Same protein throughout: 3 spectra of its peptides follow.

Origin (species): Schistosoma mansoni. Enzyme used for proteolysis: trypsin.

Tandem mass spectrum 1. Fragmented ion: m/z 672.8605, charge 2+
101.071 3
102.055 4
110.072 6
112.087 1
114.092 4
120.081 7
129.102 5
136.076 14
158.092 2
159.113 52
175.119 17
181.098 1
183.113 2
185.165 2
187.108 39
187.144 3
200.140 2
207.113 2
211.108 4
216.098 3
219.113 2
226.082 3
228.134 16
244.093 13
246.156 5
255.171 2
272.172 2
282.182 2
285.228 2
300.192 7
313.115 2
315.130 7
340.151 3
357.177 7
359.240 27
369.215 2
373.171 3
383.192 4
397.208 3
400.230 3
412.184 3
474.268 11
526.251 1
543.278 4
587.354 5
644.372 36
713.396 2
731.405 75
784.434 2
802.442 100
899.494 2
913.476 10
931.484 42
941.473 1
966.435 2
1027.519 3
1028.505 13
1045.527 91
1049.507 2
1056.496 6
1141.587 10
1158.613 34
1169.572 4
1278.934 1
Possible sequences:
* SVINEASGLDIAR 99%
Fragment annotation:
y8: 802.442
y10: 1045.527
y7: 731.405
a2: 159.113
y9: 931.484
b2: 187.108
y6: 644.372
y11: 1158.613
y3: 359.240
y1: 175.119
int IN: 228.134
int NE: 244.093
y10-17: 1028.505
y4: 474.268
y11-17: 1141.587
y9-18: 913.476
int INE: 357.177
int NEA: 315.130
b3: 300.192
y2: 246.156
y5: 587.354
immonium E: 102.055
b5: 543.278
int NE-18: 226.082
int ASG: 216.098
b4-17: 397.208
int SGLD: 373.171
y10-18: 1027.519
b3-18: 282.182
y7-18: 713.396
int IN-28: 200.140
y1-17: 158.092
y8-18: 784.434
immonium R-17: 112.087
b5-17: 526.251

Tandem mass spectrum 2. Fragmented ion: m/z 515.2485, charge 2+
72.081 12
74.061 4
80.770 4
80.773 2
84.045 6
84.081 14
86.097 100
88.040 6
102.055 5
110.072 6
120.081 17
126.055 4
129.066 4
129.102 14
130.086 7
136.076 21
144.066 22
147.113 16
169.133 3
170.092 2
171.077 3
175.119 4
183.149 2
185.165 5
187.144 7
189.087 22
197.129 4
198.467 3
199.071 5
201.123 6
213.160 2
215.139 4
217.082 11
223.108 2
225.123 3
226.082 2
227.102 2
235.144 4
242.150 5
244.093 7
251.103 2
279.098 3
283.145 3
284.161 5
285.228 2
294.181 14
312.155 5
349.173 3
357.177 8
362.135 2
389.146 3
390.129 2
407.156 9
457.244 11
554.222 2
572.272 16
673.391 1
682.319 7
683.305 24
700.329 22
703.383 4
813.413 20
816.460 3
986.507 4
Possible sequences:
* DTIQDYFK 99%
Fragment annotation:
immonium L/I: 86.097
y5-17: 683.305
y5: 700.329
a2: 189.087
immonium Y: 136.076
y6: 813.413
immonium F: 120.081
y4: 572.272
y1: 147.113
immonium K-17: 84.081
y1-18: 129.102
y2: 294.181
b2: 217.082
y3: 457.244
int QDY: 407.156
int IQD: 357.177
y1-17: 130.086
y5-18: 682.319
int QD: 244.093
int TI-28: 187.144
immonium Q-17: 84.045
a1: 88.040
b2-18: 199.071
b3-18: 312.155
int IQ: 242.150
immonium T: 74.061
int TI-18: 197.129
int TI: 215.139
int DY: 279.098
int DY-28: 251.103
int QDYF: 554.222

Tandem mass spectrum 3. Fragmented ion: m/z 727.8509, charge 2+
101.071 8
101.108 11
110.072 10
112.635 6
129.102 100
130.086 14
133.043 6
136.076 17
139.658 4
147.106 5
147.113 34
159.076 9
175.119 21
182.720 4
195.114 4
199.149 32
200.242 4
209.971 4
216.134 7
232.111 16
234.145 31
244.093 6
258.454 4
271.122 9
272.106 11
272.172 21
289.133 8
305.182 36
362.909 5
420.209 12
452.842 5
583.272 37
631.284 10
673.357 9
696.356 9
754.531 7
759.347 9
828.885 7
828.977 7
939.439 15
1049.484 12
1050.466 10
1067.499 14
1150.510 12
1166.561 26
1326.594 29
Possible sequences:
* KC[Carbamidomethyl]VQDQIYDASK 99%
Fragment annotation:
y1-18: 129.102
y5: 583.272
y3: 305.182
y1: 147.113
y2: 234.145
y11: 1326.594
y10: 1166.561
immonium Y: 136.076
y8: 939.439
y1-17: 130.086
y9: 1067.499
y9-18: 1049.484
b9: 1150.510
y4: 420.209
a1: 101.108
b2-17: 272.106
b5: 631.284
y9-17: 1050.466
b6: 759.347
b2-18: 271.122
y6: 696.356
int AS: 159.076
b2: 289.133
immonium Q: 101.071
y2-18: 216.134
immonium C(cam): 133.043
int QD: 244.093

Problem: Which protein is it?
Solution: Family M13 non-peptidase homologue (M13 family) (A0A3Q0KBE3).

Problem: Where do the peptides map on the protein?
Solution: DTIQDYFK (182-189), KCVQDQIYDASK (736-747), SVINEASGLDIAR (770-782).

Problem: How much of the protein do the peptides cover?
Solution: A total of 33 of 878 residues (4%).